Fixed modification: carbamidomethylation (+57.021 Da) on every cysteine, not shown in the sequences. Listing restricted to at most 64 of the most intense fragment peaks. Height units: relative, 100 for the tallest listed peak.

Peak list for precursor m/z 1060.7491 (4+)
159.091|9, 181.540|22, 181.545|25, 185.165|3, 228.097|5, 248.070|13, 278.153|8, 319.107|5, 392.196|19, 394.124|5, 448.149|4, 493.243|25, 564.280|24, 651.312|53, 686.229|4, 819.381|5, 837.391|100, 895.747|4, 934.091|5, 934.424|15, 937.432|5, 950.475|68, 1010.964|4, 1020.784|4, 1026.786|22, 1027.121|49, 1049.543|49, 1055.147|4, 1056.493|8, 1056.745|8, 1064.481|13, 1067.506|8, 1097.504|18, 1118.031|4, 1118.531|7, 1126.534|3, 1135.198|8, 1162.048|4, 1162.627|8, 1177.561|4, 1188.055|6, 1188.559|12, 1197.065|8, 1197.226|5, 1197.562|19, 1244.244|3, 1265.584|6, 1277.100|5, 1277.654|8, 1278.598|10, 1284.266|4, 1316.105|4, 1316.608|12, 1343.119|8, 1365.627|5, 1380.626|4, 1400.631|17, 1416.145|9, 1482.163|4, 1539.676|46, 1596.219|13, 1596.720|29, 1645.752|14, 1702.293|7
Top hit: SCAETGVELMRPYLHEFLTSAYEDYDIVIWSATNMK, 99%
Elemental formula: C189H283N45O60S3
Calculated mass: 4238.9639 Da
Mass error: +0.8 ppm
Matched intensity: 86%
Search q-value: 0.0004
Protein match: Ubiquitin-like domain-containing CTD phosphatase 1 (UBLCP1, Q8WVY7)
Observed mass: 4238.967 Da
Stretches of unproven order: S1-C2, T5-E16, S20-A21, M35-K36
Peak labels: 159.091 [imm. W], 248.070 [b2], 278.153 [y2], 319.107 [b3], 392.196 [y3], 394.124 [int. DYD], 448.149 [b4], 493.243 [y4], 564.280 [y5], 651.312 [y6], 819.381 [y7-H2O], 837.391 [y7], 895.747 [b23 3+], 934.091 [b24 3+], 934.424 [b24 3+ isotope], 937.432 [b16 2+], 950.475 [y8], 1010.964 [b17 2+], 1026.786 [b26 3+], 1027.121 [b26 3+ isotope], 1049.543 [y9], 1056.493 [parent-NH3 4+], 1056.745 [parent-NH3 4+ isotope], 1064.481 [b27 3+], 1067.506 [b18 2+], 1097.504 [b28 3+], 1118.031 [b19 2+], 1118.531 [b19 2+ isotope], 1135.198 [b29 3+], 1162.627 [y10], 1188.055 [b21-H2O 2+], 1188.559 [b21-NH3 2+], 1197.065 [b21 2+], 1197.226 [b30 3+], 1197.562 [b30 3+ isotope], 1277.654 [y11], 1278.598 [b22 2+], 1343.119 [b23 2+], 1400.631 [b24 2+], 1482.163 [b25 2+], 1539.676 [b26 2+], 1596.219 [b27 2+], 1596.720 [b27 2+ isotope], 1645.752 [b28 2+], 1702.293 [b29 2+]

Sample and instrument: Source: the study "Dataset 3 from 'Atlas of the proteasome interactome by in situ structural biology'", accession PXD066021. The specimen is from Homo sapiens. Digestion: trypsin. Instrument for these spectra: Orbitrap Eclipse.